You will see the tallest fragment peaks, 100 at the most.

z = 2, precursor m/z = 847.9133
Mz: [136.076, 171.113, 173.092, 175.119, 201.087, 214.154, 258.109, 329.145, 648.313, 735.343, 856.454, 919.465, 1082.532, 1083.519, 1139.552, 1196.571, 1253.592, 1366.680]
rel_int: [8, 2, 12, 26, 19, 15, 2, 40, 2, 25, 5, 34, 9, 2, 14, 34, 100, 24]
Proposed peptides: {"AEQLGGGYALSSWAER": "99%"}
PTMs: none
Cleavages seen: 10 of 15
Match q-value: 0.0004
Annotation:
y1: 175.119
y5: 648.313
y6: 735.343
y8: 919.465
y9: 1082.532
y10: 1139.552
y11: 1196.571
y12: 1253.592
y13: 1366.680
b2: 201.087
b3: 329.145
a2: 173.092
internal LG: 171.113
internal EQ: 258.109
imm(Y): 136.076

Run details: Ancient dental calculus from individuals at archaeological sites in the Eastern Eurasian steppe was analysed by shotgun proteomics to detect dietary milk proteins. The aim was to date the onset of ruminant and horse dairying across about 5000 years. Sample conditions: organism: Homo sapiens (ancient); material: dental calculus; extract: demineralized, SP3 protein extraction. The sample was digested using trypsin. Note that the instrument was Q Exactive.